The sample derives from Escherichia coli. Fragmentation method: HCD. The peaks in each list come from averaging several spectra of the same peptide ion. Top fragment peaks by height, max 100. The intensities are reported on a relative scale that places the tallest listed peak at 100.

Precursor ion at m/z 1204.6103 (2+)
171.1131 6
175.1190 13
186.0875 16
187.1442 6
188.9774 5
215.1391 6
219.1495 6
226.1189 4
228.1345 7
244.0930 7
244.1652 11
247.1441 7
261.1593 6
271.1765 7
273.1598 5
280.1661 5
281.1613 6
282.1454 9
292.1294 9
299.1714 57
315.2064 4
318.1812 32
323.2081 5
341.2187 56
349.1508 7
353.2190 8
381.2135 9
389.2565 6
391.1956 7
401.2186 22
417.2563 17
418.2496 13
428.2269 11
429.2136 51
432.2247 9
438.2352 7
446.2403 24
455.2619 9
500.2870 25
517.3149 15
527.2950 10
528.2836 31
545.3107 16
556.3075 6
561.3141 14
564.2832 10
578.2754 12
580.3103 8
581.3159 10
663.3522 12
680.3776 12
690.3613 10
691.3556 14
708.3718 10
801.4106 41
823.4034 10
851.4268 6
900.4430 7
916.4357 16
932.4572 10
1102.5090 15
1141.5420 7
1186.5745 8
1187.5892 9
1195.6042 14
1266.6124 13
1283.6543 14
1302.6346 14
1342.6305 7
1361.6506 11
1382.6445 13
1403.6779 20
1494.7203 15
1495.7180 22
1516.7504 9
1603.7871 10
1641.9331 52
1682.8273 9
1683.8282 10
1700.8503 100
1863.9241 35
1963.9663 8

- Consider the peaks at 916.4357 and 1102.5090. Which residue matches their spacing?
  Delta = 186.0733; match: tryptophan (W) (residue mass 186.0793).

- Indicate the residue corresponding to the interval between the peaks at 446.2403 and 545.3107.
  Delta = 99.0704; match: valine (V) (residue mass 99.0684).

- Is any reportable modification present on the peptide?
  No, none.

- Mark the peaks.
  int(GL): 171.1131
b2: 186.0875
int(LT-CO): 187.1442
int(LT): 215.1391
int(FV-CO): 219.1495
y2: 244.1652
int(FV): 247.1441
int(LF): 261.1593
a3: 271.1765
b3-H2O: 281.1613
b3-NH3: 282.1454
b3: 299.1714
int(GLF): 318.1812
y3-H2O: 323.2081
y3: 341.2187
int(GLFV): 417.2563
a4: 418.2496
b4-H2O: 428.2269
b4-NH3: 429.2136
y4-NH3: 438.2352
b4: 446.2403
y4: 455.2619
a5: 517.3149
b5-H2O: 527.2950
b5-NH3: 528.2836
b5: 545.3107
y5: 556.3075
a6: 680.3776
b6-H2O: 690.3613
b6: 708.3718
y8: 801.4106
y9: 916.4357
y17²⁺: 932.4572
y10: 1102.5090
p-H2O²⁺: 1195.6042
y12: 1302.6346
y13: 1403.6779
y14: 1516.7504
y15: 1603.7871
y16-H2O: 1682.8273
y16-NH3: 1683.8282
y16: 1700.8503
y17: 1863.9241

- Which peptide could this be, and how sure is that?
  QGLFVYPSLTVTWDGSTTNPPK [99%]

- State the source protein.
  AMP nucleosidase (amn, P0AE12), residues 49 to 70.